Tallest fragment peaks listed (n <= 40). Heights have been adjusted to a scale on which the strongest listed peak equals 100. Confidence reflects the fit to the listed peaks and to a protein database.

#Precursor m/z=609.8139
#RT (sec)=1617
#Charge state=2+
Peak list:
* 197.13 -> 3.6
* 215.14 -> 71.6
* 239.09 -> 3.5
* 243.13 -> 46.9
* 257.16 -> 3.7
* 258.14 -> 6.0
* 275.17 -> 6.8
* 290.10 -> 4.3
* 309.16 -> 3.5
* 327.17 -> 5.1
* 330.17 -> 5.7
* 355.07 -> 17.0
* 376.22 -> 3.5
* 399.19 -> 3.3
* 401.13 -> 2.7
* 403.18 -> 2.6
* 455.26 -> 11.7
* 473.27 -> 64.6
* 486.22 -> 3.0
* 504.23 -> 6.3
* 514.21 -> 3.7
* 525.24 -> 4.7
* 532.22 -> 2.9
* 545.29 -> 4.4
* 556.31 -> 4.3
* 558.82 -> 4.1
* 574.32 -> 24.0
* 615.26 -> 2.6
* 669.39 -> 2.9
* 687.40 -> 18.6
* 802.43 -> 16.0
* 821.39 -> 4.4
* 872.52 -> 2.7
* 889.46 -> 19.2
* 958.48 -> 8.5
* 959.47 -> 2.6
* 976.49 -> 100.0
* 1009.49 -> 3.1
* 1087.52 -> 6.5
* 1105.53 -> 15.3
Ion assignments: 215.14 a2, 243.13 b2, 257.16 y2-H2O, 258.14 y2-NH3, 275.17 y2, 290.10 internal-SSD, 309.16 internal-PTQ-H2O, 327.17 internal-PTQ, 330.17 b3, 376.22 y3, 399.19 b4-H2O, 403.18 internal-SSDL, 455.26 y4-H2O, 473.27 y4, 504.23 a5, 514.21 b5-H2O, 532.22 b5, 556.31 y5-H2O, 574.32 y5, 669.39 y6-H2O, 687.40 y6, 802.43 y7, 889.46 y8, 958.48 y9-H2O, 959.47 y9-NH3, 976.49 y9, 1087.52 y10-H2O, 1105.53 y10
Peptide matches: {"LESSDLTPTQK": 0.99}
Mods: none
Molecular formula: C51H87N13O21
Error: -0.6 ppm
Explained intensity: 89%
Bond coverage: 9 of 10
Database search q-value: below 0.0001
Protein match: Putative exocyst complex component sec10 protein (CTHT_0059750, G0SEU6)
Location: 505-515
Organism: Chaetomium thermophilum
Residues the ladder does not order: Q10-K11

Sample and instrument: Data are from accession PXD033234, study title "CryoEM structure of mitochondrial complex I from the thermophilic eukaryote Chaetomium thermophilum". Species: Thermochaetoides thermophila. Protease: trypsin. Note that the data were acquired on Orbitrap Fusion Lumos with HCD fragmentation.